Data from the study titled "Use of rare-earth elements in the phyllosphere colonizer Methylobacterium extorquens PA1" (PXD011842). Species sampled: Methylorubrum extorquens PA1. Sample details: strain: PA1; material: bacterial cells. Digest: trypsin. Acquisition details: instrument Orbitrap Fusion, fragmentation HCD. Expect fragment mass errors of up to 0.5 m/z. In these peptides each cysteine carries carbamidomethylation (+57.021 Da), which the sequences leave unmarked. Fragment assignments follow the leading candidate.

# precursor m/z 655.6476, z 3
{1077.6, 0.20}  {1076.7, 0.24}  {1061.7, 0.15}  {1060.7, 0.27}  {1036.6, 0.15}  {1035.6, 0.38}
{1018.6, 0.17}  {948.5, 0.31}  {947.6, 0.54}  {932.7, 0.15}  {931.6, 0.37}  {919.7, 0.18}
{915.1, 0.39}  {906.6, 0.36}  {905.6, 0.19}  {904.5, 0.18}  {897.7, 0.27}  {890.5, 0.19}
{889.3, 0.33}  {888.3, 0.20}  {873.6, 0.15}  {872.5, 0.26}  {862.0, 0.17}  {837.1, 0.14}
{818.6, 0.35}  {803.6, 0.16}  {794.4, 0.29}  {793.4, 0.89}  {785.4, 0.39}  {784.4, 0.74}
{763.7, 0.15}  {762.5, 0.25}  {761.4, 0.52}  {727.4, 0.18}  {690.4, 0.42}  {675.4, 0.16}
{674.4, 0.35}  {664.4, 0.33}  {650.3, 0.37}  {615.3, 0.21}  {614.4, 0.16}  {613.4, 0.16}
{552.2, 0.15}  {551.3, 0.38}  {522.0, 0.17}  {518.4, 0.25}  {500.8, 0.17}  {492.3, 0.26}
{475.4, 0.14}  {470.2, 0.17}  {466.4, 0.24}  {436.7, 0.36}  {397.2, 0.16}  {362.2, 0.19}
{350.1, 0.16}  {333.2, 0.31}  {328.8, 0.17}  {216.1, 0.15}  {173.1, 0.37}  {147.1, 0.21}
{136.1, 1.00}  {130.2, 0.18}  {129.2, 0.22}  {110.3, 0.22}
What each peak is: 147.1 y1+; 333.2 y2+; 470.2 y3+; 674.4 y5+; 761.4 y6+; 889.3 y7+; 1018.6 y8+; 173.1 b1+; 614.4 b5+; 727.4 b6+; 784.4 b7+; 947.6 b8+; 500.8 y8-H2O++; 216.1 a2+; 136.1 imm. Y; 675.4 y5+ M+1; 762.5 y6+ M+1; 785.4 b7+ M+1; 948.5 b8+ M+1
Candidate: (+43.01)-EAVRDIGYEQSGFHWK (85%); else none of these (15%)
Modified residues: carbamylation on the N-terminus; Precursor mass error: +1.7 ppm; Intensity explained: 37%; Bonds covered: 11 of 15; Protein's organism: Methylorubrum extorquens; Neutral mass: 1963.921 Da; Order not fixed by the main ion series: A2-D5, G12-F13